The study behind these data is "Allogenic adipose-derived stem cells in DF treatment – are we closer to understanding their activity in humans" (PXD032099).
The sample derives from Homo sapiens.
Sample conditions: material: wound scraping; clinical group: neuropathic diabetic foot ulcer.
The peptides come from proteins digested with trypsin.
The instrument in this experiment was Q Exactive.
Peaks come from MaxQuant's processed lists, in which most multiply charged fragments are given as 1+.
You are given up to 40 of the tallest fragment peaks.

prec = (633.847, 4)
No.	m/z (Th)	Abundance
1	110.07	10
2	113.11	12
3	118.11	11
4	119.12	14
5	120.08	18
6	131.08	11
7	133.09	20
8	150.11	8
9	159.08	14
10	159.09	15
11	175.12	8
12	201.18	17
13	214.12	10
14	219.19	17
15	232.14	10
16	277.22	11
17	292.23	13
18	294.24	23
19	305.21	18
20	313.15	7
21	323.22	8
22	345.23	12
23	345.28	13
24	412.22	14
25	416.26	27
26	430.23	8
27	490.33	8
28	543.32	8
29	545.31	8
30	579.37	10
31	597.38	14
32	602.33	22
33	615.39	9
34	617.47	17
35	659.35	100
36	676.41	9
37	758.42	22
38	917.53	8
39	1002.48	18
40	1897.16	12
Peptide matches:
1) (itraq4)-DLSAAGIGLLAAATQSLSM(ox)PASLGR with an M+1 precursor [0.45]
2) (itraq4)-DLSAAGIGLLAAATQ(deam)SLSM(ox)PASLGR [0.10]
3) (itraq4)-MGPLQGDGGPALGGADVAPRLSPVR [0.10]
Observed mass: 2531.359 Da (M+1 peak)
Peak identities under the best match: 175.12 is y1; 214.12 is internal AAA; 232.14 is y2; 345.23 is y3; 430.23 is internal TQSL; 602.33 is b5; 659.35 is b6